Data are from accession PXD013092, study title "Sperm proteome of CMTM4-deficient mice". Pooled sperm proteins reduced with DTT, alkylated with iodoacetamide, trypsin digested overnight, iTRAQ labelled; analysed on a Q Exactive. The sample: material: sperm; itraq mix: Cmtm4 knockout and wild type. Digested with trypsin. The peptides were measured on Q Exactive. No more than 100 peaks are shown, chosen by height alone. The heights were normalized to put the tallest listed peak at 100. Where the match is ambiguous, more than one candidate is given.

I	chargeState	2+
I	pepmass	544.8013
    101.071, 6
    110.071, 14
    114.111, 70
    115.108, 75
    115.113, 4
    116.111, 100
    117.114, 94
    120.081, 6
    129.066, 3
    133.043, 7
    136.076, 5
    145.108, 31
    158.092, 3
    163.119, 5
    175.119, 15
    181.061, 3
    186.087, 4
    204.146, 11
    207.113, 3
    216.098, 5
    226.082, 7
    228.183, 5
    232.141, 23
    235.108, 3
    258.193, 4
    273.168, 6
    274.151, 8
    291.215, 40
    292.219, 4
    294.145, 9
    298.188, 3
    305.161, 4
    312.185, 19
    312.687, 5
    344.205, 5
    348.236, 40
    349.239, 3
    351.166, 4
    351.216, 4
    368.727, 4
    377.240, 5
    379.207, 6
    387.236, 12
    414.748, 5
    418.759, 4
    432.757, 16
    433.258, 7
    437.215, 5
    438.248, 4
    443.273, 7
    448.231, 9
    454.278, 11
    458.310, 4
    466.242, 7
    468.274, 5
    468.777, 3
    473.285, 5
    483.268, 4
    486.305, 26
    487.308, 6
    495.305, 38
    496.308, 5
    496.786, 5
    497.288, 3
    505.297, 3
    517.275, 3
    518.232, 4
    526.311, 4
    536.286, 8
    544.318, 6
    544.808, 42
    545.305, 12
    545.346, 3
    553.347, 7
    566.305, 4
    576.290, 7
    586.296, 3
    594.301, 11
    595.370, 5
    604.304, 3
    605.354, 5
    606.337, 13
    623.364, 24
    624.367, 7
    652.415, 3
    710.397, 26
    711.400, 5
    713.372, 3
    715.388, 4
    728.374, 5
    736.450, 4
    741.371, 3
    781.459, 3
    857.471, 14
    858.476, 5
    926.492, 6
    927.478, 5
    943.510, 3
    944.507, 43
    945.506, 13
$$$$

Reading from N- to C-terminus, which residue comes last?
K, that is, lysine.

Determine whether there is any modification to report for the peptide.
Yes. To report: an iTRAQ 4-plex tag on the N-terminus and an iTRAQ 4-plex tag on K7.

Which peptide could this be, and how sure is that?
(+144.10)-SFSQFGK(+144.10) (99%)

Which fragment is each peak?
101.071 (Q immonium), 114.111 (reporter ion), 115.108 (reporter ion), 115.113 (reporter ion), 116.111 (reporter ion), 117.114 (reporter ion), 120.081 (F immonium), 145.108 (intact tag), 204.146 (a1), 207.113 (int FS-CO), 216.098 (int SQ), 232.141 (b1), 235.108 (int FS), 291.215 (y1), 292.219 (y1 13C), 312.185 (y4 2+), 312.687 (y4 2+ 13C), 348.236 (y2), 349.239 (y2 13C), 351.216 (a2), 379.207 (b2), 438.248 (a3), 448.231 (b3-H2O), 466.242 (b3), 495.305 (y3), 496.308 (y3 13C), 536.286 (parent-NH3 2+), 566.305 (a4), 576.290 (b4-H2O), 594.301 (b4), 605.354 (y4-H2O), 606.337 (y4-NH3), 623.364 (y4), 624.367 (y4 13C), 710.397 (y5), 711.400 (y5 13C), 713.372 (a5), 741.371 (b5), 857.471 (y6), 858.476 (y6 13C)

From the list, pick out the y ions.
y1, y2, y3, y4, y5 and y6.

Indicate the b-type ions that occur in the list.
b1, b2, b3, b4 and b5.

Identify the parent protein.
Heterogeneous nuclear ribonucleoprotein Q (Syncrip, Q7TMK9), residues 357 to 363.

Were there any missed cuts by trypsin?
It has none.